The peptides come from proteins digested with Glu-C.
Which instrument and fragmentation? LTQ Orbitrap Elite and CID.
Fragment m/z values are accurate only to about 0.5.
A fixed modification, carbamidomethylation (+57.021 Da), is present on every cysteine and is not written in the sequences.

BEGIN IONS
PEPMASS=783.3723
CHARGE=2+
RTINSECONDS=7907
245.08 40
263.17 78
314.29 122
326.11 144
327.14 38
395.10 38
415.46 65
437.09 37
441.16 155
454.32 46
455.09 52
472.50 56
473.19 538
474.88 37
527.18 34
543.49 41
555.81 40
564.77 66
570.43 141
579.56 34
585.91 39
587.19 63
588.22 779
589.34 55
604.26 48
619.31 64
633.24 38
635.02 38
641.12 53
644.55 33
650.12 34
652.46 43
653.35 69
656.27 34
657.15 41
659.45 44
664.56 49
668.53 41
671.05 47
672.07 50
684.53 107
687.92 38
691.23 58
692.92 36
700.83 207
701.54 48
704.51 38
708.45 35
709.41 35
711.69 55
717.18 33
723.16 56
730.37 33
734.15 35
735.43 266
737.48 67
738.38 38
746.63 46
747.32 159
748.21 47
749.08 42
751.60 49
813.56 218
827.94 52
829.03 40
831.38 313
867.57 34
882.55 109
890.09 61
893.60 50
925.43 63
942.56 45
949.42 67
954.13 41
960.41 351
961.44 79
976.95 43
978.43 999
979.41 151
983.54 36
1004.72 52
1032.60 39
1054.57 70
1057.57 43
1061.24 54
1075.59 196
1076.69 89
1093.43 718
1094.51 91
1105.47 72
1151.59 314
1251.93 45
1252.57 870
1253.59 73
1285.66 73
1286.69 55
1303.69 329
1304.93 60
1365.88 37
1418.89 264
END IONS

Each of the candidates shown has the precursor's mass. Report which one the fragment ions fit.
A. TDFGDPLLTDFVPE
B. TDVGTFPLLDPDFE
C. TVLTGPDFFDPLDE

TVLTGPDFFDPLDE (C).

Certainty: near certain, 99%
Peak annotations: 263.17 -> y2 +DE, 473.19 -> y4 +PL, 588.22 -> y5 +D, 735.43 -> y6 +F, 882.55 -> y7 +F, 1151.59 -> y10 +GPD, 1252.57 -> y11 +T, 314.29 -> b3 +TVL, 415.46 -> b4 +T, 684.53 -> b7 +GPD, 831.38 -> b8 +F, 978.43 -> b9 +F, 1093.43 -> b10 +D, 1303.69 -> b12 +PL, 1418.89 -> b13 +D, 245.08 -> y2-H2O, 570.43 -> y5-H2O, 454.32 -> b5-H2O, 813.56 -> b8-H2O, 960.41 -> b9-H2O, 1075.59 -> b10-H2O, 1285.66 -> b12-H2O, 589.34 -> y5 isotope, 961.44 -> b9-H2O isotope, 979.41 -> b9 isotope, 1076.69 -> b10-H2O isotope, 1253.59 -> y11 isotope, 1286.69 -> b12-H2O isotope